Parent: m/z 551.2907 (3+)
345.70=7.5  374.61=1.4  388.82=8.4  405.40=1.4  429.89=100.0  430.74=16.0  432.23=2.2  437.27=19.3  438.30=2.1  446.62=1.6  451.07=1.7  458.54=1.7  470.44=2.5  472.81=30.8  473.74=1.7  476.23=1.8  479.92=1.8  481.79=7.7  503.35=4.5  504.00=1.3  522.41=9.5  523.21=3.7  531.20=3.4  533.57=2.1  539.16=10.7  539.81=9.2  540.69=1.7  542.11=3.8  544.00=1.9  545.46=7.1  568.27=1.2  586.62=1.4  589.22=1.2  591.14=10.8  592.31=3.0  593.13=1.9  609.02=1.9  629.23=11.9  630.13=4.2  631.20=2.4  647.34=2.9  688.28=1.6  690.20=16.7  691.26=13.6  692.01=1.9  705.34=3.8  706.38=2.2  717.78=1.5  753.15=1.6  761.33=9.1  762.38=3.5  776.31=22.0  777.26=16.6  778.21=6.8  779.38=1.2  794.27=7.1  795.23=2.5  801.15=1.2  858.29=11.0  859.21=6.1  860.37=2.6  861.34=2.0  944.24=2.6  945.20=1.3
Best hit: EIKFEFPAVDTLDK (prob. 99%)
Mods: none; Molecular formula: C77H118N16O24; Monoisotopic mass: 1650.8505 Da; Mass error: -0.1 ppm; Intensity explained: 63%; Bond coverage: 6 of 13; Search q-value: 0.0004; Residues whose order the peaks leave open: E1-I2, K3-E5, D10-K14
Fragment annotation:
* 429.89 = y8^2
* 437.27 = b7-H2O^2
* 472.81 = b8-H2O^2
* 481.79 = b8^2
* 503.35 = y9^2
* 522.41 = b9-H2O^2
* 531.20 = b9^2
* 591.14 = y5
* 592.31 = y5 isotope
* 629.23 = b5-H2O
* 647.34 = b5
* 690.20 = y6
* 705.34 = y12^2
* 761.33 = y7
* 762.38 = y7 isotope
* 776.31 = b6-H2O
* 794.27 = b6
* 795.23 = b6 isotope
* 858.29 = y8
* 859.21 = y8 isotope

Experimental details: The sample was digested using trypsin. Fragment ions were generated by CID. Fragments were measured at unit resolution, so match them within 0.5 m/z.